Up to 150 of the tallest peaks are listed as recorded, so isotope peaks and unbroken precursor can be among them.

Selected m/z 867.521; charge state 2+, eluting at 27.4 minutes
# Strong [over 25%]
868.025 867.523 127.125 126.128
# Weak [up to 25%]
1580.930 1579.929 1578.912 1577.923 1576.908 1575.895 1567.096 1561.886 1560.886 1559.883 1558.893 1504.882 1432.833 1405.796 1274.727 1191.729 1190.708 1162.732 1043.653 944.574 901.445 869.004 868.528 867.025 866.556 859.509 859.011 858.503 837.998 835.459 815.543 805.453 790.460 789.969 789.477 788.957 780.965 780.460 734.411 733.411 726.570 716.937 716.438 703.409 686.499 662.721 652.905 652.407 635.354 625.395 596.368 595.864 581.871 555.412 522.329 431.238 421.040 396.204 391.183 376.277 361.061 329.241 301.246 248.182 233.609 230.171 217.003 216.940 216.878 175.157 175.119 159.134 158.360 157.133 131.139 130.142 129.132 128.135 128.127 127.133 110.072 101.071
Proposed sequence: (tmt)-VK(tmt)EEVFIQQR [secure, 99%]
Elemental formula: C73[13C]8H134N18[15N]2O21; Explained intensity: 76%; Organism: Homo sapiens; Order not shown by the fragments: none
Identified fragments: 101.071 [immonium Q] | 126.128 [tag reporter] | 127.125 [tag reporter] | 127.133 [tag reporter] | 128.127 [tag reporter] | 128.135 [tag reporter] | 129.132 [tag reporter] | 130.142 [tag reporter] | 131.139 [tag reporter] | 175.119 [y1] | 230.171 [whole tag] | 301.246 [a1] | 329.241 [b1] | 431.238 [y3] | 522.329 [b5++] | 595.864 [b6++] | 596.368 [b6++ M+1] | 652.407 [b7++] | 652.905 [b7++ M+1] | 686.499 [b2] | 703.409 [y9++] | 716.438 [b8++] | 716.937 [b8++ M+1] | 780.460 [b9++] | 780.965 [b9++ M+1] | 790.460 [y6] | 815.543 [b3] | 858.503 [precursor-H2O++] | 859.011 [precursor-NH3++] | 859.509 [precursor-NH3++ M+1] | 867.523 [precursor++] | 868.025 [precursor++ M+1] | 868.528 [precursor++ M+2] | 944.574 [b4] | 1043.653 [b5] | 1162.732 [a6] | 1190.708 [b6] | 1405.796 [y9]

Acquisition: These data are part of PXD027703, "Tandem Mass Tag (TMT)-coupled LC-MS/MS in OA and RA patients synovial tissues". This one is from Homo sapiens. Sample details: run type: fraction series; material: synovial tissue; mixed groups: rheumatoid arthritis pools and osteoarthritis pools; extract: high pH reversed-phase peptide fraction. Digest: trypsin. Instrument: Q Exactive (fragmentation by HCD).